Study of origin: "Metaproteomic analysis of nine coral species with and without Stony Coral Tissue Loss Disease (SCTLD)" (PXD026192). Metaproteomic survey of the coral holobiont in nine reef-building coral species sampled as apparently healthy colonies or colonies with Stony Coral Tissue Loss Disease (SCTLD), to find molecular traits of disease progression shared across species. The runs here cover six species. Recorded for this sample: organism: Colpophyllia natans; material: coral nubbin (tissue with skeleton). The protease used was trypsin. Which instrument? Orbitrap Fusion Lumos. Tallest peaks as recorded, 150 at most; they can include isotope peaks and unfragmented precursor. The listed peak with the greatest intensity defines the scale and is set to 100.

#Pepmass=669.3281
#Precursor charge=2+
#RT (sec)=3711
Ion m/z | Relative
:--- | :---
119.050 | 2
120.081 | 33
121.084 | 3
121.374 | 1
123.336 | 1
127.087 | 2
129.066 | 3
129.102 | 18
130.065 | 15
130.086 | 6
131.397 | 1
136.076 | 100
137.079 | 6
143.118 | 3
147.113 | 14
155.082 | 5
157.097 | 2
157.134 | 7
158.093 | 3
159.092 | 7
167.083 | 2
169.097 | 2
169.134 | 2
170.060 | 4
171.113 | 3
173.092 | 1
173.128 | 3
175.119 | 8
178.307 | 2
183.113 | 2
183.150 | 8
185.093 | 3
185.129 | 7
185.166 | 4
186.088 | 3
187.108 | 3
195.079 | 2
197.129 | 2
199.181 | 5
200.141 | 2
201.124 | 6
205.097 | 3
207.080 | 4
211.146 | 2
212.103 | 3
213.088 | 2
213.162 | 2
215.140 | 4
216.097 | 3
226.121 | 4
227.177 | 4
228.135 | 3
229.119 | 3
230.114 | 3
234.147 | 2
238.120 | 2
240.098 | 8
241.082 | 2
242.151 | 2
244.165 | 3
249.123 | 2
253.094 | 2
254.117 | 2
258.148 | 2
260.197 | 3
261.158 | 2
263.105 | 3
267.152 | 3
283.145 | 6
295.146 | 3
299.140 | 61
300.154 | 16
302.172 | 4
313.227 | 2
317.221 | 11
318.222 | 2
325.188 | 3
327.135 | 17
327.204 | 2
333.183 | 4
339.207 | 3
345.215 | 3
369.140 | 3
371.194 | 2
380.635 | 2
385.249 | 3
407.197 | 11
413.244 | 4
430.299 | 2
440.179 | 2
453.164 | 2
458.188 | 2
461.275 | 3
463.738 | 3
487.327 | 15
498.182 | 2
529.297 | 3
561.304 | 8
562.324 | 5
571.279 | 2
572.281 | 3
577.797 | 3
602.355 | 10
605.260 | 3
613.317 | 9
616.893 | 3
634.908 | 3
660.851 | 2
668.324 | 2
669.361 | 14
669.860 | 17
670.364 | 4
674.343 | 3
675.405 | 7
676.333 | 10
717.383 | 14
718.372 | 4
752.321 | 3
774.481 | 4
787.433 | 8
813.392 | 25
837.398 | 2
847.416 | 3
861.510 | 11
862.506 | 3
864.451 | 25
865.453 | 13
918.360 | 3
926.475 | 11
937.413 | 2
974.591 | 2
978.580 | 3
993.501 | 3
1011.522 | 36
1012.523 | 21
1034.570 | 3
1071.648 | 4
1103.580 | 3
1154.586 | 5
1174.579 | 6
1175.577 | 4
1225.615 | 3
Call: YYFFDDGLGLK, near certain
Mods: none | Elemental formula: C66H88N12O18 | Intensity explained: 49% | Bonds covered: 10 of 10 | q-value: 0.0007 | Observed mass: 1336.642 Da | Residues whose order the peaks leave open: none
Explained peaks: 136.076 is immonium Y, 299.140 is a2, 1011.522 is y9, 120.081 is immonium F, 864.451 is y8, 1012.523 is y9 isotope, 129.102 is y1-H2O, 327.135 is b2, 487.327 is y5, 147.113 is y1, 717.383 is y7, 865.453 is y8 isotope, 317.221 is y3, 602.355 is y6, 1174.579 is y10, 137.079 is immonium Y isotope, 130.086 is y1-NH3, 1175.577 is y10 isotope, 267.152 is int(FF-CO), 244.165 is y5++, 993.501 is y9-H2O, 260.197 is y2, 228.135 is int(GLG), 171.113 is int(GL), 263.105 is int(FD), 121.084 is immonium F isotope, 847.416 is y8-NH3, 295.146 is int(FF), 143.118 is int(GL-CO), 430.299 is y4, 318.222 is y3 isotope